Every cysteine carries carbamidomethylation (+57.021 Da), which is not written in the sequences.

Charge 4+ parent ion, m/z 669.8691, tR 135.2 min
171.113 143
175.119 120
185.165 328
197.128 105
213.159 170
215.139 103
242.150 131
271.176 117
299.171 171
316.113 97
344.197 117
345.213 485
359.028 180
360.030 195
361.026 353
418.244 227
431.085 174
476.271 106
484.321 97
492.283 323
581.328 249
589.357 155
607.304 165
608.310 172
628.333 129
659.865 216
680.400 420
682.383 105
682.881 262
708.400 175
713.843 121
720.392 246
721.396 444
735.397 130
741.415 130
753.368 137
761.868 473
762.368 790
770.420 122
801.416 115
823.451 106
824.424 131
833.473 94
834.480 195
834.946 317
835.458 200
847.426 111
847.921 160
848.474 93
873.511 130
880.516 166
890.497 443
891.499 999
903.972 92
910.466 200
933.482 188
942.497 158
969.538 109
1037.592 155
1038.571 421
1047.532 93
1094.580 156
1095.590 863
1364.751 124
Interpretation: KGEDVVLLDIRTEAEQSIVGLTYK
ID confidence: high
Other contenders: n/a
Mods: none
Molecular formula: C118H198N30O40
Error: +3.4 ppm
Matched intensity: 14%
Backbone bonds with an ion: 9 of 23
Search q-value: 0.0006
Protein: Rhodanese domain-containing protein (aq_1599, O67534)
Taxon: Aquifex aeolicus
Measured neutral mass: 2675.447 Da
Peak labels:
171.113 143 ?
175.119 120 ?
185.165 328 ?
197.128 105 ?
213.159 170 ?
215.139 103 ?
242.150 131 ?
271.176 117 ?
299.171 171 ?
316.113 97 ?
344.197 117 ?
345.213 485 ?
359.028 180 ?
360.030 195 ?
361.026 353 ?
418.244 227 ?
431.085 174 ?
476.271 106 ?
484.321 97 ?
492.283 323 ?
581.328 249 y5+
589.357 155 ?
607.304 165 ?
608.310 172 ?
628.333 129 b6+
659.865 216 ?
680.400 420 y6+
682.383 105 ?
682.881 262 ?
708.400 175 ?
713.843 121 ?
720.392 246 ?
721.396 444 ?
735.397 130 ?
741.415 130 b7+
753.368 137 ?
761.868 473 ?
762.368 790 ?
770.420 122 b14++
801.416 115 ?
823.451 106 ?
824.424 131 ?
833.473 94 ?
834.480 195 ?
834.946 317 b15++
835.458 200 ?
847.426 111 ?
847.921 160 ?
848.474 93 ?
873.511 130 ?
880.516 166 y8+
890.497 443 ?
891.499 999 ?
903.972 92 ?
910.466 200 ?
933.482 188 b17-H2O++
942.497 158 b17++
969.538 109 b9+
1037.592 155 ?
1038.571 421 ?
1047.532 93 ?
1094.580 156 ?
1095.590 863 ?
1364.751 124 ?
Probable second peptide in the scan: AGLGFGILDFPTK (2+, m/z 668.37): 242.150 [b3+]; 299.171 [b4+]; 345.213 [y3+]; 492.283 [y4+]; 720.392 [y6+]; 890.497 [y8+]

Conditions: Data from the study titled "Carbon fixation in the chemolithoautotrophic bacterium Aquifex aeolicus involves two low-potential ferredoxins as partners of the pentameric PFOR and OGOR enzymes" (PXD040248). Organism: Aquifex aeolicus. Experimental condition: strain: VF5; material: cells; medium: SME mineral medium with H2/CO2 and thiosulfate; time: late exponential phase; extract: soluble fraction. Cleavage enzyme: trypsin. The instrument was Q Exactive, and the fragmentation method was HCD.